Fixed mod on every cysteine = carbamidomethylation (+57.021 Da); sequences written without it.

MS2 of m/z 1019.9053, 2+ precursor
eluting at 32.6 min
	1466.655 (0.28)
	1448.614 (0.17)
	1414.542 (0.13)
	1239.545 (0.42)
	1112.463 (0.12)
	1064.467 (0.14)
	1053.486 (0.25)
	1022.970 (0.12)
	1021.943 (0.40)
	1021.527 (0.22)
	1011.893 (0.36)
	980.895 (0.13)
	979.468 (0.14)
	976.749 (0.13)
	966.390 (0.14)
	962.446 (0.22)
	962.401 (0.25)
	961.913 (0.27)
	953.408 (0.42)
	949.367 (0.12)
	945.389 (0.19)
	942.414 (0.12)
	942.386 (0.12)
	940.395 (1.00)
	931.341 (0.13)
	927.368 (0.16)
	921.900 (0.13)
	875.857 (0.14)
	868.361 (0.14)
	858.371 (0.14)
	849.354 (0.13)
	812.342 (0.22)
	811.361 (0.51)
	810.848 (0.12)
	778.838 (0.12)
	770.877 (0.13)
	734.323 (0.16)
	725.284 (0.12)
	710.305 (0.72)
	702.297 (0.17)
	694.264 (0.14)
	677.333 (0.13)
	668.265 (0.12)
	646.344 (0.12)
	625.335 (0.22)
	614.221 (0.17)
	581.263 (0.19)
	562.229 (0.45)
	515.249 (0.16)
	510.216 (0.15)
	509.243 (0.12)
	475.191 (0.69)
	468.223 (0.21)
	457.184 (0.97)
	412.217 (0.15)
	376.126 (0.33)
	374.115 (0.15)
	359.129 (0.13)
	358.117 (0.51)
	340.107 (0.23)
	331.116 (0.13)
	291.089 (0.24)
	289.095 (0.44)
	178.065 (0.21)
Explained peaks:
m/z 289.095: b2
m/z 358.117: b3-H2O
m/z 376.126: b3
m/z 457.184: b4-H2O
m/z 475.191: b4
m/z 562.229: b5
m/z 581.263: y4
m/z 710.305: y5
m/z 811.361: y6
m/z 875.857: y15++
m/z 940.395: y7
m/z 1053.486: y8
m/z 1239.545: y10
Rank 1: CQSVSS[+79.9663]AGELETENYER - 0.80; else CQSVS[+79.9663]SAGELETENYER - 0.15
The site of the modification is ambiguous.
Protein's organism: Homo sapiens

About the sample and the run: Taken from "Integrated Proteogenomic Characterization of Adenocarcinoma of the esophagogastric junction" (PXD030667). Material from Homo sapiens was analysed. Digest: trypsin. Instrument for these spectra: autoflex.